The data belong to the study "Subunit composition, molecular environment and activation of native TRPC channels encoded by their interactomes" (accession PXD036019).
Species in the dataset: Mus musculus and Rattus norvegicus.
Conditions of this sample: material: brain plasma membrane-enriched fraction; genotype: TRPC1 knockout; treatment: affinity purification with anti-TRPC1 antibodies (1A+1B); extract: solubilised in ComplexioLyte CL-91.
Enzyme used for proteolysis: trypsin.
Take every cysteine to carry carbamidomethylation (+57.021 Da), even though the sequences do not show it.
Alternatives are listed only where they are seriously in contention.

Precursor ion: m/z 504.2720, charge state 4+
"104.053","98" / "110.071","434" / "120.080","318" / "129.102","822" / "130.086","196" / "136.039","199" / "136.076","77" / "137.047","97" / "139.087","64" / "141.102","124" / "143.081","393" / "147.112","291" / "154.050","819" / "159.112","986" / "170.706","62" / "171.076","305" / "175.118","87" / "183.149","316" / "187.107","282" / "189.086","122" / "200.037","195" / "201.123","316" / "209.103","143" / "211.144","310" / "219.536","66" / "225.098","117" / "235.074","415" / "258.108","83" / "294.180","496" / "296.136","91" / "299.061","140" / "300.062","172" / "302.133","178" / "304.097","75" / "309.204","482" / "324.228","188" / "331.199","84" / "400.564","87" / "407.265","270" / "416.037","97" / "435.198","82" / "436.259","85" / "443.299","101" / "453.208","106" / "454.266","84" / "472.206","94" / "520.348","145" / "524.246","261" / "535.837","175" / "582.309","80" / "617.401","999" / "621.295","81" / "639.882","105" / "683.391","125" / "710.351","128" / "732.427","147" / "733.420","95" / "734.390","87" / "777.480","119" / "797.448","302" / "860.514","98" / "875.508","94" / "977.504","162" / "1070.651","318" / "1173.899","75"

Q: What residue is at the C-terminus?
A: Lysine (K)

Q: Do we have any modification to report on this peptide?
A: Yes, this peptide carries oxidation on M2.

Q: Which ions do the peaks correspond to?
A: 104.053: immonium M, 110.071: immonium H, 120.080: immonium F, 129.102: y1-H2O, 130.086: y1-NH3, 147.112: y1, 171.076: b2-CH4SO, 235.074: b2, 258.108: b3-CH4SO, 294.180: y2, 296.136: int(SHA), 302.133: int(SVD), 304.097: b3-H2O, 309.204: y5++, 324.228: int(PLL), 407.265: y3, 453.208: int(DLSH), 454.266: int(PLKD), 472.206: b5-CH4SO, 520.348: y4, 535.837: y9++, 617.401: y5, 639.882: y11++, 683.391: y12++, 732.427: y6, 733.420: y6 13C, 797.448: y14++, 860.514: y7, 1070.651: y9

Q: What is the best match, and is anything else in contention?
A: SM(+15.99)SVDLSHAPLKDPLLFK
How sure: 99%
Runners-up: none

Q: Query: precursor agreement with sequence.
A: The calculated m/z comes out at 504.2724, for an error of -0.8 ppm.

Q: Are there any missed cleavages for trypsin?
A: Yes: after K12 (1 in all).

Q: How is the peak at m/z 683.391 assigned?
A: m/z 683.391, ion y12++, the last 12 residues (SHAPLKDPLLFK), charge 2+.

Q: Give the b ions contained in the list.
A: b2.